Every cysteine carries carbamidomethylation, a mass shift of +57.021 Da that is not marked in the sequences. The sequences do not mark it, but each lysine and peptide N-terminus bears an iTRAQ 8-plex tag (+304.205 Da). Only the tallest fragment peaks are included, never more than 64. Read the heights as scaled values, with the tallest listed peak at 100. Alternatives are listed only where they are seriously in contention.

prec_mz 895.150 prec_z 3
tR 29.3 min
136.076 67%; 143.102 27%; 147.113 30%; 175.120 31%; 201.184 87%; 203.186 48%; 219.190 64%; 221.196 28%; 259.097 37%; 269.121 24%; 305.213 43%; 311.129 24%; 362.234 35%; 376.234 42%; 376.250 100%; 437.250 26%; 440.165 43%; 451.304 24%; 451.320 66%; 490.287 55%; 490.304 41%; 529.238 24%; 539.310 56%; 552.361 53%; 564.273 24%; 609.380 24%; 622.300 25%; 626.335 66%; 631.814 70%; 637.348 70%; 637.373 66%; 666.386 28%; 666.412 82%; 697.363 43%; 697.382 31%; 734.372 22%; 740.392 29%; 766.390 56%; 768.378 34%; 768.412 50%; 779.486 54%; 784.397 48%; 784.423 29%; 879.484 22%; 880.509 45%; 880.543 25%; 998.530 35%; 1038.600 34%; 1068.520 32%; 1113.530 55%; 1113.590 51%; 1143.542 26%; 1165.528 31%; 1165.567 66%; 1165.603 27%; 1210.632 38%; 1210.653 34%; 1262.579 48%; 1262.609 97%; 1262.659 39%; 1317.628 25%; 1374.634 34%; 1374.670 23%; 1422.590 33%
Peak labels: Imm-Y 136.08 | cleaved tag 305.21 | b1 376.25 | y1 451.32 | b2 539.31 | y2 552.36 | b3 626.34 | y3 666.41 | b4 697.38 | b5-H2O 766.39 | y4 779.49 | b5 784.42 | b6-H2O 879.48 | y5 880.54 | b7 998.53 | y7 1038.60 | b8 1113.59 | y9 1210.65 | b11 1374.67
Proposed sequence: AYSASLTDFGGVGDGTTLNTK [secure]
Modifications: only the fixed ones | Elemental formula: C103[13C]14H187N29[15N]2O40 | Share of listed intensity explained: 34% | Observed mass: 2682.428 Da

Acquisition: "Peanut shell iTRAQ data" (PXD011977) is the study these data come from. Sample: Arachis hypogaea. Recorded for this sample: run type: fraction series; material: shell; extract: high-pH reversed-phase peptide fraction; itraq channels: mixed treatment conditions. The peptides come from proteins digested with trypsin. The mass spectrometer was TripleTOF 5600.